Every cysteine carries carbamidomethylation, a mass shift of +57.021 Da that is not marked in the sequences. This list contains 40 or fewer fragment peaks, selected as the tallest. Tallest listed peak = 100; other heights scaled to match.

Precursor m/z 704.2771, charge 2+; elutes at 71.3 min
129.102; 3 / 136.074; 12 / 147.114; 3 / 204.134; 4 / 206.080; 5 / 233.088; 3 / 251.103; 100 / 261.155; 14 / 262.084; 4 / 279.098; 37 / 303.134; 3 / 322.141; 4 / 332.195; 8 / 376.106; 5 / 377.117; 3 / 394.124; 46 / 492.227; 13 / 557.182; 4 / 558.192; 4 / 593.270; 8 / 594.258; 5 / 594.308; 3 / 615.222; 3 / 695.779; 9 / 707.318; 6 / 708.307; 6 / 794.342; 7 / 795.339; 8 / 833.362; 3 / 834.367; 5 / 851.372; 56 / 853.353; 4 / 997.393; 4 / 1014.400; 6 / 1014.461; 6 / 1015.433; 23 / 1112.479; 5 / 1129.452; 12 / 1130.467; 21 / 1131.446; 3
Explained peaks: y1 147.114, y2 204.134, y3 261.155, y4 332.195, y5 492.227, y6 593.270, y7 707.318, y8 794.342, y9 851.372, y11 1129.452, b2 279.098, b3 394.124, b4 557.182, y1-H2O 129.102, y9-H2O 833.362, y10-NH3 997.393, a2 251.103, int. TC 262.084, Y immonium 136.074
Rank 1: DYDYGSNTCAGGK (very high)
Mods: only the fixed ones
Chemical formula: C57H82N16O24S
Precursor error: -0.9 ppm
Explained intensity: 72%
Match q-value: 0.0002

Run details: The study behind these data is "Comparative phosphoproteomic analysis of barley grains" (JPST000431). Sample conditions: organism: Hordeum vulgare; material: seed embryo; extract: phosphopeptide enrichment (HAMMOC). Protease used: trypsin. Instrument | TripleTOF 5600.